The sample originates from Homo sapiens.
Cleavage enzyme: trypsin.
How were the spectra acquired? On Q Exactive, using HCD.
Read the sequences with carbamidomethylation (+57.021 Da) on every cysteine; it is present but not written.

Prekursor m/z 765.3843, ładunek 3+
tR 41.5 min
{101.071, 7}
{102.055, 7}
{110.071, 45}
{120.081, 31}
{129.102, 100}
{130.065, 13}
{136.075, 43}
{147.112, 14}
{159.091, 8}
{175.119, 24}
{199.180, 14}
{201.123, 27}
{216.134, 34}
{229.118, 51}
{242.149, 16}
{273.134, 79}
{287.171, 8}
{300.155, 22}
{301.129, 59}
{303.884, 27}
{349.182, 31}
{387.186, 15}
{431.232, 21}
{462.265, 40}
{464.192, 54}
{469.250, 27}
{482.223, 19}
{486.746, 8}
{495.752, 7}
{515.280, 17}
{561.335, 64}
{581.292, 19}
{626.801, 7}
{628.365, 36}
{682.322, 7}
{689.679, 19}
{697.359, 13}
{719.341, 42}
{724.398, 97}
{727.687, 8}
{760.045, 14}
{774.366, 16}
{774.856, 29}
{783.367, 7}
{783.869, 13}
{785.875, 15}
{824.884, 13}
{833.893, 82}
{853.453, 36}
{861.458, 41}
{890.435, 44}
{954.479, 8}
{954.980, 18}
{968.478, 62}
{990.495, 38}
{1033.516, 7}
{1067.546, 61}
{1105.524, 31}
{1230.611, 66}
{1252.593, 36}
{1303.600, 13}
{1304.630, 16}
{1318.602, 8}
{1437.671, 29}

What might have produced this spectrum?
#1 LDASKITQGQFDEHYVLSSR (confidence 99%)

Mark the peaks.
101.071 Q immonium; 102.055 E immonium; 110.071 H immonium; 120.081 F immonium; 136.075 Y immonium; 175.119 y1; 201.123 a2; 216.134 int. SK; 229.118 b2; 273.134 int. HY-CO; 287.171 int. ASK; 300.155 b3; 301.129 int. HY; 349.182 y3; 387.186 b4; 431.232 y7++; 462.265 y4; 486.746 y8-H2O++; 495.752 y8++; 515.280 b5; 561.335 y5; 626.801 y10++; 628.365 b6; 682.322 y11-NH3++; 719.341 y12++; 724.398 y6; 727.687 y19+++; 774.366 y13-H2O++; 774.856 y13-NH3++; 783.367 y13++; 783.869 y13++ isotope; 785.875 b14++; 824.884 y14-H2O++; 833.893 y14++; 861.458 y7; 890.435 y15++; 954.479 y16++; 990.495 y8; 1033.516 y18++; 1105.524 y9; 1252.593 y10; 1437.671 y12